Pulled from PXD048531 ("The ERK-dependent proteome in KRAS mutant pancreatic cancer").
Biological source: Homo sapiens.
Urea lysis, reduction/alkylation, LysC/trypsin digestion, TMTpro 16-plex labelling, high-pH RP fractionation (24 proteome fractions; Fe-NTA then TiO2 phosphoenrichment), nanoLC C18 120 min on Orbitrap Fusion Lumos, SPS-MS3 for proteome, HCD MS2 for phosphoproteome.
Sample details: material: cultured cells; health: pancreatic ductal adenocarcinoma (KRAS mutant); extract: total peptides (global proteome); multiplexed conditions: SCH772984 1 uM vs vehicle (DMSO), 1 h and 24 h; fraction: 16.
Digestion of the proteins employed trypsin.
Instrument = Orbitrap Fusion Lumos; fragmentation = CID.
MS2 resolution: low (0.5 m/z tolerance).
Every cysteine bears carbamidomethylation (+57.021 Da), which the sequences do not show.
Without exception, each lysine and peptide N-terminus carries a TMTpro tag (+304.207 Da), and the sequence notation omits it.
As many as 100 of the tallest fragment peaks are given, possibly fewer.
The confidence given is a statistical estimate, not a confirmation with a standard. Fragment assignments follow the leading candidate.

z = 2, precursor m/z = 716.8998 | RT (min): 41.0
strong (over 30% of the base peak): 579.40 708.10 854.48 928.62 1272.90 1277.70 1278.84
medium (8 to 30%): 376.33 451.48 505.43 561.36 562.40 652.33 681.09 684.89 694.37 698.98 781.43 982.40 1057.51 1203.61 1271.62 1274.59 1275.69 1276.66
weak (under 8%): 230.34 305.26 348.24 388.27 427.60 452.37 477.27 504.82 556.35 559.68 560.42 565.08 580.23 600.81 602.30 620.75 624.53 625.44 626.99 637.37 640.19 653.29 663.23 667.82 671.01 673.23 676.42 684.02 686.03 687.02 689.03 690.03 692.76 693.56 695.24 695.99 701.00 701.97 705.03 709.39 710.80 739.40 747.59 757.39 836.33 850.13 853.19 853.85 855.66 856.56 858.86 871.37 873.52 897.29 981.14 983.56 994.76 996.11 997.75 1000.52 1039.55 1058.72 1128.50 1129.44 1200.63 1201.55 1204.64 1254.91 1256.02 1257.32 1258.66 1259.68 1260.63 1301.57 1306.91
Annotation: y1 +K = 451.48, y2 +Q = 579.40, y3 +D = 694.37, y4 +S = 781.43, y5 +F = 928.62, y6 +E = 1057.51, b1 +A = 376.33, b2 +E = 505.43, b3 +F = 652.33, b4 +S = 739.40, b5 +D = 854.48, b6 +Q = 982.40, y2-H2O = 561.36, y2-NH3 = 562.40, y6-H2O = 1039.55, a1 = 348.24, a2 = 477.27, a3 = 624.53, precursor-H2O++ = 708.10, y1 13C = 452.37, y2 13C = 580.23, b3 13C = 653.29, y3 13C = 695.24, b5 13C = 855.66, b6 13C = 983.56
Best hit: AEFSDQK
Est. probability: 99%
PTMs: only the fixed ones | Chemical formula: C51[13C]14H103N11[15N]4O20 | Precursor error: -0.3 ppm | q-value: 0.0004 | Protein: Centromere protein F (CENPF, P49454) | Residues: 707-713 | Protein's organism: Homo sapiens | Order taken from the database: none